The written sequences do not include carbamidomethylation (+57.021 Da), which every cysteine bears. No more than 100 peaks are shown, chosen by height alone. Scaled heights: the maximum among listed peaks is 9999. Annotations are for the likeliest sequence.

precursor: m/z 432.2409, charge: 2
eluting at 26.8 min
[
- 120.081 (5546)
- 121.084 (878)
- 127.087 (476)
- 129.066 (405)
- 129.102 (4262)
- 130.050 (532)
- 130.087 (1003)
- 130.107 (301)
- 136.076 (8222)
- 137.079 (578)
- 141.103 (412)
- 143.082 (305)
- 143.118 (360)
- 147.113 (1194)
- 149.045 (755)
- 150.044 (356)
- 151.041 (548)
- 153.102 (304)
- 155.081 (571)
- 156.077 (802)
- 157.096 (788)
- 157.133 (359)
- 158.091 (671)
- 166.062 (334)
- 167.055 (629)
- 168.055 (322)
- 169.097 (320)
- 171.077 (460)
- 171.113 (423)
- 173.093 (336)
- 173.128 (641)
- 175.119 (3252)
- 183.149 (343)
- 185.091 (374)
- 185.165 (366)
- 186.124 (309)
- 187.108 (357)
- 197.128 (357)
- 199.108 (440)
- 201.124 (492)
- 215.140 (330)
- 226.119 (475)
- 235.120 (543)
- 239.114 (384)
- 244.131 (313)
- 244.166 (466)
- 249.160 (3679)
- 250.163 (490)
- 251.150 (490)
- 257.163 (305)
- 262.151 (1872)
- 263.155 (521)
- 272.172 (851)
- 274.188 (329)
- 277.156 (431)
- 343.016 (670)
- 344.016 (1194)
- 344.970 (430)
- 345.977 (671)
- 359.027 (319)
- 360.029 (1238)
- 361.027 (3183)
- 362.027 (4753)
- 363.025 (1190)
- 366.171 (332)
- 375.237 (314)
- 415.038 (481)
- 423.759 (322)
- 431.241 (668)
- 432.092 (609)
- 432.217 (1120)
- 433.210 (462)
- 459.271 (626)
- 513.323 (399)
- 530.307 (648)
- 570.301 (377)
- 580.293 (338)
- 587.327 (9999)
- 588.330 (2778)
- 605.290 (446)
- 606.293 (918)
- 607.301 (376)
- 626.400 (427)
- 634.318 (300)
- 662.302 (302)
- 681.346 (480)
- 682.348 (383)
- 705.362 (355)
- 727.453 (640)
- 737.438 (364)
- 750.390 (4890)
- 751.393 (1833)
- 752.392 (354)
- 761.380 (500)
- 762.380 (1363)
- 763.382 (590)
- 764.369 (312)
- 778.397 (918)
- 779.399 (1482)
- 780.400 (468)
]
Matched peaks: y1 (175.119); y2 (274.188); y4 (459.271); y5 (530.307); y6 (587.327); y7 (750.390); b2 (277.156); y1-NH3 (158.091); y2-NH3 (257.163); y6-NH3 (570.301); a2 (249.160); imm(Y) (136.076); imm(Y) M+1 (137.079); a2 M+1 (250.163); y6 M+1 (588.330); y7 M+1 (751.393); y7 M+2 (752.392)
Possible sequences:
* IYGAANVR (confidence 99%)
Molecular formula: C38H62N12O11
Calculated monoisotopic mass: 862.4661 Da
Explained intensity: 39%
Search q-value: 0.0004

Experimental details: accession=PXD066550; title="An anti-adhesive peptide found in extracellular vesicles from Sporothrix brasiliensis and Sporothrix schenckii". Material from Sporothrix sp. was analysed. The digestion used trypsin. Instrument: Orbitrap Exploris 480; fragmentation: HCD.